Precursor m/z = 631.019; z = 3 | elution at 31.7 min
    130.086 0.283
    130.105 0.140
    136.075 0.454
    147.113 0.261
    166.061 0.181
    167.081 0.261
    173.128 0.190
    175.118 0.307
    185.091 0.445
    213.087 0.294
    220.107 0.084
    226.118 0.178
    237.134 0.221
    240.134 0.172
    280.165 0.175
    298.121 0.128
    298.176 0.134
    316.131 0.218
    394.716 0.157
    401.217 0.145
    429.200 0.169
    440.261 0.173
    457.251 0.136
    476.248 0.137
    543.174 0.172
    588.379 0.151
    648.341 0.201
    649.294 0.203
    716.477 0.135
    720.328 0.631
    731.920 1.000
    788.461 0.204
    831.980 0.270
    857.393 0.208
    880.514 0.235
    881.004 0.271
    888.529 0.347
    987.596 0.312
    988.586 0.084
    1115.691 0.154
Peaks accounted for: 147.113 is y1 +K, 588.379 is y5, 716.477 is y6 +K, 888.529 is y8 +GD, 987.596 is y9 +V, 1115.691 is y10 +K, 731.920 is y13^2+ +PSY, 788.461 is y14^2+ +L, 831.980 is y15^2+ +S, 880.514 is y16^2+ +P, 316.131 is b3 +MPS, 130.086 is y1-NH3, 298.121 is b3-H2O, 167.081 is internal-PS-H2O, 185.091 is internal-PS, 280.165 is internal-PSL-H2O, 298.176 is internal-PSL, 476.248 is internal-PSYK, 136.075 is imm Y
Peptide matches:
1) MPSLPSYKVGDKIATRK (very strong)
PTMs: none
Calculated monoisotopic mass: 1890.0397 Da
Share of listed intensity explained: 55%
From protein: Transketolase (TKT, P29401)
Location: 303-319
Species: Homo sapiens
Observed mass: 1890.035 Da
Residues the ladder does not order: P5-Y7, G10-D11, I13-R16

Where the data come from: Sample from Homo sapiens. The sample: clinical group: rheumatoid arthritis; material: CD14+ monocytes; method: LC-MS/MS Q Exactive. Digested with trypsin. Fragmentation = HCD.